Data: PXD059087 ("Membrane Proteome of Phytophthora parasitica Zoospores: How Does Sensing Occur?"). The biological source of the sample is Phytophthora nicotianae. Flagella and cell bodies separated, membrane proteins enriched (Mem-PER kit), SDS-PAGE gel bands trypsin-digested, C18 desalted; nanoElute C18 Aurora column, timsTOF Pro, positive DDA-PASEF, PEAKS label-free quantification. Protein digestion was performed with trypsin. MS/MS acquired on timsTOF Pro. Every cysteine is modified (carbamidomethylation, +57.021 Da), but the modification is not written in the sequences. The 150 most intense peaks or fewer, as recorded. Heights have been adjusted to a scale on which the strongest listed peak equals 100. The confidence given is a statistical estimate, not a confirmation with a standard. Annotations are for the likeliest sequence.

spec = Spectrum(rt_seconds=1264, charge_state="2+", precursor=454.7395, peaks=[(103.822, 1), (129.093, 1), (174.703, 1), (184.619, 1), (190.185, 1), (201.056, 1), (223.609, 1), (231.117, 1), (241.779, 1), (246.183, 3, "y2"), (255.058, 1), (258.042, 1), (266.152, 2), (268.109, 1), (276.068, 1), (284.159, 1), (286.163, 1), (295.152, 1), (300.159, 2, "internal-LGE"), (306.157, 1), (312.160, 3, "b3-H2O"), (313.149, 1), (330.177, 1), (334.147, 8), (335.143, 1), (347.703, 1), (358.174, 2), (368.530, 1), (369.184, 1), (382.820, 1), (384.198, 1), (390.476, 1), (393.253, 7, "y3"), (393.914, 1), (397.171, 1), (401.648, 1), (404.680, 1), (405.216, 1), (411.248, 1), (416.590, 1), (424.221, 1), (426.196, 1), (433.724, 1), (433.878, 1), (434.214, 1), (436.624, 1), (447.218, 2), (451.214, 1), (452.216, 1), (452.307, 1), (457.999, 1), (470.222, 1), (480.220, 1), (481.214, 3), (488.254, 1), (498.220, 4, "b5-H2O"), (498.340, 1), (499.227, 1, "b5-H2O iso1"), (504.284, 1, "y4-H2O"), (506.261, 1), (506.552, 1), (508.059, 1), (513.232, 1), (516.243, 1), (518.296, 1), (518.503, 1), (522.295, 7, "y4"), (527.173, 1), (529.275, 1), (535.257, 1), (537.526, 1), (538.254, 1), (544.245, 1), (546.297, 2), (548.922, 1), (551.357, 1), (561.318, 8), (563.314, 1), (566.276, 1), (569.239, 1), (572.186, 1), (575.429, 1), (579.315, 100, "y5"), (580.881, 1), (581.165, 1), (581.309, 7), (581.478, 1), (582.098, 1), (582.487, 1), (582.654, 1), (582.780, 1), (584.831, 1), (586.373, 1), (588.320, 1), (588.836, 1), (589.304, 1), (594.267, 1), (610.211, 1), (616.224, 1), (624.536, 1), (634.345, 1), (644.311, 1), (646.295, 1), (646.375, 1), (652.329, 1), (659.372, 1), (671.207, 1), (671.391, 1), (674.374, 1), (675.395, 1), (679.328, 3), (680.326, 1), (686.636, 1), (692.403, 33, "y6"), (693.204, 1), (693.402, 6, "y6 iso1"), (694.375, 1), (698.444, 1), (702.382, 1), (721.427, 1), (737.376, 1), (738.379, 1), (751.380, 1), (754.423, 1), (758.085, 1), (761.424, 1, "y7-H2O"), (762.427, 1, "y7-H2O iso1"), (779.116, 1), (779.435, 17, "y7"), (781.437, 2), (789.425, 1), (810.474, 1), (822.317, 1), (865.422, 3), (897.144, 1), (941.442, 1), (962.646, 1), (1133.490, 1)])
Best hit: ESLGEFVK
Assignment confidence: 0.99
Mods: none; Elemental formula: C41H65N9O14; Backbone bonds with an ion: 6 of 7; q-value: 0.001; Precursor neutral mass: 907.464 Da